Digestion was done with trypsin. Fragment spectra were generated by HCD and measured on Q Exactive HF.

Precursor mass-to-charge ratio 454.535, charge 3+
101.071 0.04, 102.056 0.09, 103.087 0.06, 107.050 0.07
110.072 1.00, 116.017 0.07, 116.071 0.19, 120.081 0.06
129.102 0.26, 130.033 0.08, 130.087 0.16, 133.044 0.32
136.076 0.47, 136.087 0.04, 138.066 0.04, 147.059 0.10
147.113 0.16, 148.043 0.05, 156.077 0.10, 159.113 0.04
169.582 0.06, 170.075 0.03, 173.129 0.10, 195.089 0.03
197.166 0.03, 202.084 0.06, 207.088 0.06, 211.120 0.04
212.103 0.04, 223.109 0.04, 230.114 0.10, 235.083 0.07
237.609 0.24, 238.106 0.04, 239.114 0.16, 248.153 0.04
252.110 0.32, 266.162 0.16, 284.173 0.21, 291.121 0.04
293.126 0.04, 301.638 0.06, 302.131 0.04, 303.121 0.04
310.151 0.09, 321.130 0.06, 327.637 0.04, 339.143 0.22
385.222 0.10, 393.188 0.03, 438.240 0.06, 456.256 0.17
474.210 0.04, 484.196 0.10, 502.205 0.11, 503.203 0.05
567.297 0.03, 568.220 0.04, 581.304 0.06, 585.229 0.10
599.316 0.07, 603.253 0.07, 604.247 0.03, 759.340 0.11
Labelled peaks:
ion	m/z
immonium H	110.072
immonium Y	136.076
b2	252.110
immonium C(cam)	133.044
y1-H2O	129.102
b3	339.143
y2	284.173
y4	456.256
y2-H2O	266.162
int(TH)	239.114
y1	147.113
y1-NH3	130.087
b4	502.205
y6	759.340
y3	385.222
b4-H2O	484.196
int(ATH)	310.151
y5	599.316
b2-NH3	235.083
b5	603.253
b3-H2O	321.130
int(NS)	202.084
y5-H2O	581.304
b5-H2O^2	293.126
a4	474.210
b5^2	302.131
int(TH-CO)	211.120
b3^2	170.075
Shortlist:
- HNSYTC[+57.0215]E[+14.0157]ATHK 0.90
Calculated mass: 1360.5830 Da | Share of listed intensity explained: 67% | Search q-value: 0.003